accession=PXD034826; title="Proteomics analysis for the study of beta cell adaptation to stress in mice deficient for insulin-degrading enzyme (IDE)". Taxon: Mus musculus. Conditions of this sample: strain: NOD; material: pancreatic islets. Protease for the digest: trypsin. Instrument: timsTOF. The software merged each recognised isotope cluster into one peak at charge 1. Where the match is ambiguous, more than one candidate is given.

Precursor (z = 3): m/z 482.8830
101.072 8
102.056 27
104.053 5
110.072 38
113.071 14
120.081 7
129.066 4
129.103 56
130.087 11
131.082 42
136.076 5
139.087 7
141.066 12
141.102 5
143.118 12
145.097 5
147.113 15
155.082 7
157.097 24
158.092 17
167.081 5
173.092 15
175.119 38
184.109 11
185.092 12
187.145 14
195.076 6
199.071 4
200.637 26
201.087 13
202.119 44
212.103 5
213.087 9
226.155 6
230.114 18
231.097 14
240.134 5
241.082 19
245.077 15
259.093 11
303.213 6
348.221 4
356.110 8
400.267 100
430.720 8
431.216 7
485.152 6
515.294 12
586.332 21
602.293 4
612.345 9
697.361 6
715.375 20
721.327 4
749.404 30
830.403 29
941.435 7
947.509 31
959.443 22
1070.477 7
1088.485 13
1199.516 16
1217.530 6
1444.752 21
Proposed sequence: [Carbamidomethyl]-TAEEEDEADPKR
Match probability: 70%
Precursor neutral mass: 1445.627 Da
Explained peaks: {"175.12": "y1", "303.21": "y2", "400.27": "y3", "200.64": "y3²⁺", "515.29": "y4", "586.33": "y5", "715.38": "y6", "830.40": "y7", "959.44": "y8", "1088.49": "y9", "1217.53": "y10", "230.11": "b2", "158.09": "y1-NH3", "697.36": "y6-H2O", "941.44": "y8-H2O", "1070.48": "y9-H2O", "1199.52": "y10-H2O", "212.10": "b2-H2O", "131.08": "a1", "202.12": "a2", "173.09": "internal AE-CO", "185.09": "internal DP-CO", "201.09": "internal AE", "213.09": "internal DP", "226.16": "internal PK", "231.10": "internal EE-CO", "241.08": "internal EE-H2O", "245.08": "internal ED", "259.09": "internal EE", "102.06": "imm. E"}